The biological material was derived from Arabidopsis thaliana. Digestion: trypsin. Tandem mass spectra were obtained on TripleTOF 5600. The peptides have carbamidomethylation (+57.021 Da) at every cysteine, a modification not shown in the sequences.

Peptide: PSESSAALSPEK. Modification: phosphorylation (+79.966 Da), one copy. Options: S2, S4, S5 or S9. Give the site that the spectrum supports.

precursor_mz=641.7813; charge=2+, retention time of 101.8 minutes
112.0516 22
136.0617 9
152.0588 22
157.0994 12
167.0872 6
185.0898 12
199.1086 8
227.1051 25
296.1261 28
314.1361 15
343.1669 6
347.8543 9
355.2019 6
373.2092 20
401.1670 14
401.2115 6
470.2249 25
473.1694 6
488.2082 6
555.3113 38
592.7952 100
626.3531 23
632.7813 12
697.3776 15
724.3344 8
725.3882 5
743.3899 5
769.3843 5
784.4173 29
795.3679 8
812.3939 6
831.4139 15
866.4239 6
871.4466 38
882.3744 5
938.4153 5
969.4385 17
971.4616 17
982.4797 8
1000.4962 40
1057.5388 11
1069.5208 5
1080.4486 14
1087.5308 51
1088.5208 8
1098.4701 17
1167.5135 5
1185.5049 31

Checked against b5 at 488.2082, y6 at 724.3344 and y7 at 795.3679: S9 fits, no fit for S5. The ions b4 at 401.1670, y6 at 724.3344 and y7 at 795.3679 fit S9 and not S4. Ion(s) b3 at 314.1361, y9 at 969.4385 and y10 at 1098.4701: match for S9, no match for S2. Modified at S9: PSESSAALS[+79.9663]PEK.

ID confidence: near certain
Fragment annotation: 157.0994 = a2; 185.0898 = b2; 199.1086 = internal PE-CO; 227.1051 = internal PE; 296.1261 = b3-H2O; 314.1361 = b3; 355.2019 = y3-H2O; 373.2092 = y3; 401.1670 = b4; 488.2082 = b5; 555.3113 = y5-H3PO4; 592.7952 = precursor-H3PO4++; 626.3531 = y6-H3PO4; 632.7813 = precursor-H2O++; 697.3776 = y7-H3PO4; 724.3344 = y6; 784.4173 = y8-H3PO4; 795.3679 = y7; 812.3939 = b9-H3PO4; 871.4466 = y9-H3PO4; 969.4385 = y9; 1000.4962 = y10-H3PO4; 1080.4486 = y10-H2O; 1087.5308 = y11-H3PO4; 1098.4701 = y10; 1167.5135 = y11-H2O; 1185.5049 = y11